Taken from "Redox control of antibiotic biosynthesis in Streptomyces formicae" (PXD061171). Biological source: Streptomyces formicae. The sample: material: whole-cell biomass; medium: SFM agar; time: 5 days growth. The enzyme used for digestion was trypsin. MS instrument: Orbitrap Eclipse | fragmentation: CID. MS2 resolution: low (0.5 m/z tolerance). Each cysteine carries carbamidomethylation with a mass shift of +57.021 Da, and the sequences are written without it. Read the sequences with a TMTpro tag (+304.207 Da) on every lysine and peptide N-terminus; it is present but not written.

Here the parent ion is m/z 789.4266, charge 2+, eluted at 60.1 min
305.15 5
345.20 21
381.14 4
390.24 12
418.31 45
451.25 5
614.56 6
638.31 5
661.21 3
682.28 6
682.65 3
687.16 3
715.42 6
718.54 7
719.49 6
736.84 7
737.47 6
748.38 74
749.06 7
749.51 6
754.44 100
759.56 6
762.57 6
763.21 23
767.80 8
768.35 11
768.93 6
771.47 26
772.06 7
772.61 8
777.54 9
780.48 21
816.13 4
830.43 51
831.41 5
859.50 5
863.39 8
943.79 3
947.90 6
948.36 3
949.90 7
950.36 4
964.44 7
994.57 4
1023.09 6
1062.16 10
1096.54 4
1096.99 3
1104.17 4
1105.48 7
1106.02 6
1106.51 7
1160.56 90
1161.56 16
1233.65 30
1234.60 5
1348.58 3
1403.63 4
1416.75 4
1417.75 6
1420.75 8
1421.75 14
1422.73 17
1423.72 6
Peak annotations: 345.20 is y3 +GIR, 748.38 is y8, 863.39 is y9 +D, 964.44 is y10 +T, 1160.56 is y12 +PV, 418.31 is b1 +L, 614.56 is b3 +PV, 715.42 is b4 +T, 830.43 is b5 +D, 1233.65 is b10, 1403.63 is b12 +GI, 390.24 is a1, 780.48 is precursor-H2O++, 831.41 is b5 isotope, 1161.56 is y12 isotope, 1234.60 is b10 isotope
Likeliest peptide: LPVTDSGGSDGIR
Confidence in the match: very strong
Modifications: only the fixed ones | Chemical formula: C60[13C]7H113N17[15N]2O24 | Monoisotopic mass: 1576.8381 Da | Precursor mass error: +0.3 ppm | Cleavages seen: 6 of 12 | Neutral mass: 1576.839 Da | Residues the ladder does not order: P2-V3, S6-D10, G11-I12